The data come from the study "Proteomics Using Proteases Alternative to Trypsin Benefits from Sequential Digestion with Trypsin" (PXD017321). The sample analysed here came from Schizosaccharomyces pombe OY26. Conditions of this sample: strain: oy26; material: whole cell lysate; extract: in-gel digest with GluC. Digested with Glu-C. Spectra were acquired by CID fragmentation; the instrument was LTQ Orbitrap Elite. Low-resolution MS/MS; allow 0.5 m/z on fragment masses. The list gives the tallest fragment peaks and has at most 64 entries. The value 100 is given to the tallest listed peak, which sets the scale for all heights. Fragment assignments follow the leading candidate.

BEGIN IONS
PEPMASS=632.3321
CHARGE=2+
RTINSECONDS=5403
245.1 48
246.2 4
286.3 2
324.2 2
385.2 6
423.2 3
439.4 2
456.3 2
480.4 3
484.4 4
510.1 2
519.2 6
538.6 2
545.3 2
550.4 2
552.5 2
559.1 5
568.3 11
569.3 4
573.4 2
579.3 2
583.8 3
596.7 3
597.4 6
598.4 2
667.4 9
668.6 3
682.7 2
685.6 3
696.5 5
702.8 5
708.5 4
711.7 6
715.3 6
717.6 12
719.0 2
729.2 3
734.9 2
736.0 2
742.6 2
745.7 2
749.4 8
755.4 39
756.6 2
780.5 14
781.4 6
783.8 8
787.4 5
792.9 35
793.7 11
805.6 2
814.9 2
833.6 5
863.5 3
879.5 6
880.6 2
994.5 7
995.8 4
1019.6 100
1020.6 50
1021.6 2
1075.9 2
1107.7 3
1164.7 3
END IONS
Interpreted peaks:
* 1019.6 = b10
* 1020.6 = b10 13C
* 245.1 = y2
* 780.5 = y7
* 568.3 = y5
* 667.4 = y6
* 994.5 = y9
* 597.4 = b6
* 879.5 = y8
* 385.2 = b4
* 781.4 = y7 13C
* 833.6 = b8
* 696.5 = b7
* 484.4 = b5
* 569.3 = y5 13C
* 1164.7 = y11
* 1107.7 = y10
* 550.4 = y5-H2O
* 579.3 = b6-H2O
* 880.6 = y8 13C
* 598.4 = b6 13C
Peptide call: VGLDVLVHGEPE 99%
Formula: C56H90N14O19 | Monoisotopic mass: 1262.6507 Da | Backbone bonds with an ion: 9 of 11 | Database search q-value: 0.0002 | Source protein: Probable 5-methyltetrahydropteroyltriglutamate--homocysteine methyltransferase (met26, Q9UT19) | Organism: Schizosaccharomyces pombe | Order not shown by the fragments: G9-E10, P11-E12